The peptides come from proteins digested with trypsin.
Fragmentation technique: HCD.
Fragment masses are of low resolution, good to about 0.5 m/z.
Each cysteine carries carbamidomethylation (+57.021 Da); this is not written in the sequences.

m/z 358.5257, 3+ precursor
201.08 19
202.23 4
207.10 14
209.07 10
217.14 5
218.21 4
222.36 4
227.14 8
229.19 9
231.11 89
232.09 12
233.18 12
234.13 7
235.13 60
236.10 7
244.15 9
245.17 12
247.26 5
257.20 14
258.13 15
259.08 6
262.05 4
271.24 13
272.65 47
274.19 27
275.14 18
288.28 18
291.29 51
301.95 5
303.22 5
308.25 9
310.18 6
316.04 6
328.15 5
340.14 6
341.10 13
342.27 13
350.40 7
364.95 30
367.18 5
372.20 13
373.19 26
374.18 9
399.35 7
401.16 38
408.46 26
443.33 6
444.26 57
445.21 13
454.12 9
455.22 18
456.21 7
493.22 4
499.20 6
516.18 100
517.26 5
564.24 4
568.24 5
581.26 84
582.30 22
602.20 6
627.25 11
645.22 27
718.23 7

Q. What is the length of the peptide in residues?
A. Residues: 9.

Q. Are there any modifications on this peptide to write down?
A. Yes, the peptide carries cyclisation to pyroglutamate on the N-terminus.

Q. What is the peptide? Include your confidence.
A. (-17.03)-QFPHHAVVR
Conf.: 95%

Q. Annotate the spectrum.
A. 274.19 [y2], 373.19 [y3], 444.26 [y4], 581.26 [y5], 291.29 [y5(2+)], 718.23 [y6], 408.46 [y7(2+)], 272.65 [y7(3+)], 493.22 [b4], 247.26 [b4(2+)], 401.16 [b7(2+)], 257.20 [y2-17], 342.27 [b6-18(2+)], 231.11 [a2], 328.15 [a3], 374.18 [y3 iso1], 445.21 [y4 iso1], 582.30 [y5 iso1]